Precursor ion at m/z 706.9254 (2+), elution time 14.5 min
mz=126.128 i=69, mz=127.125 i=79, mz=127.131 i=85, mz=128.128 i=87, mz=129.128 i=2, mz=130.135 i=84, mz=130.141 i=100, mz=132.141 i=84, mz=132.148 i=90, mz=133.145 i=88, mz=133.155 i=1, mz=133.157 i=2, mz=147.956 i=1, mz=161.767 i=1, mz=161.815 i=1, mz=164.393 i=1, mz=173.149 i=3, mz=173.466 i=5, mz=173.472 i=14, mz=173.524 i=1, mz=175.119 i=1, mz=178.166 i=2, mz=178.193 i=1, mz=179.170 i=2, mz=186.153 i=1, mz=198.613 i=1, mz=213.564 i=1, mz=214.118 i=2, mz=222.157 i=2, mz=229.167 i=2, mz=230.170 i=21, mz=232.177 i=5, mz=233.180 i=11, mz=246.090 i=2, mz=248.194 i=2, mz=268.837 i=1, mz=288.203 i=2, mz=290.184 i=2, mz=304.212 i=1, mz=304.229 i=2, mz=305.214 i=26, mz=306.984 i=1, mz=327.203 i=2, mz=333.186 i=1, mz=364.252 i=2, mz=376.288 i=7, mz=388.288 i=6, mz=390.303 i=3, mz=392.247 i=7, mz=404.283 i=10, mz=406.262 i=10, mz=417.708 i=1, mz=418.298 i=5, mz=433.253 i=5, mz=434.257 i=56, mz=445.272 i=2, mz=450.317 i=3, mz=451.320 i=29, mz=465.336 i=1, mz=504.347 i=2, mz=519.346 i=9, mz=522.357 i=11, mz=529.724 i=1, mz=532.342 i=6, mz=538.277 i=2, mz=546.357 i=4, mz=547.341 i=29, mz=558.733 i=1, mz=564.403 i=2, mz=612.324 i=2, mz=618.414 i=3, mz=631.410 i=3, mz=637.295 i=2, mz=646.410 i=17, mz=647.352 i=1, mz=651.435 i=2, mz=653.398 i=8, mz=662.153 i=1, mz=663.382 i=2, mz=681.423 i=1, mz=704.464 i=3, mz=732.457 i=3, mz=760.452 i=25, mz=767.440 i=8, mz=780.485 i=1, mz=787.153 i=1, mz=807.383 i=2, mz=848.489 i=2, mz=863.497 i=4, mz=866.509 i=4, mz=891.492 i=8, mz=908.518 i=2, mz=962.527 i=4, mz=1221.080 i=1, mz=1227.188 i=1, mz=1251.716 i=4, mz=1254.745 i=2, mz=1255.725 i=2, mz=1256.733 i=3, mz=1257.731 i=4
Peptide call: (+304.21)-EIVNMAK(+304.21) (confidence 99%)
Chemical formula: C48[13C]14H109N15[15N]2O17S; Calculated monoisotopic mass: 1411.8318 Da; Intensity explained: 21%; Cleavages seen: 6 of 6; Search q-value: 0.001; From protein: Amidophosphoribosyltransferase (ADE4, P04046); Measured neutral mass: 1411.836 Da; Order not shown by the fragments: none
Matched peaks: 451.320 -> y1, 522.357 -> y2, 653.398 -> y3, 767.440 -> y4, 866.509 -> y5, 434.257 -> b1, 547.341 -> b2, 646.410 -> b3, 760.452 -> b4, 891.492 -> b5, 962.527 -> b6, 504.347 -> y2-H2O, 406.262 -> a1, 519.346 -> a2, 618.414 -> a3, 732.457 -> a4, 863.497 -> a5, 305.214 -> intact tag

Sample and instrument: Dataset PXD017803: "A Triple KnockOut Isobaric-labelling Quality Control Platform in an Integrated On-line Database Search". The origin of the sample is Saccharomyces cerevisiae. Yeast digests labelled with TMTpro following the SL-TMT protocol; analysed on Orbitrap Fusion/Fusion Lumos by real-time search SPS-MS3 or high-resolution MS2. The digest was prepared with trypsin. Note that fragmentation was by HCD.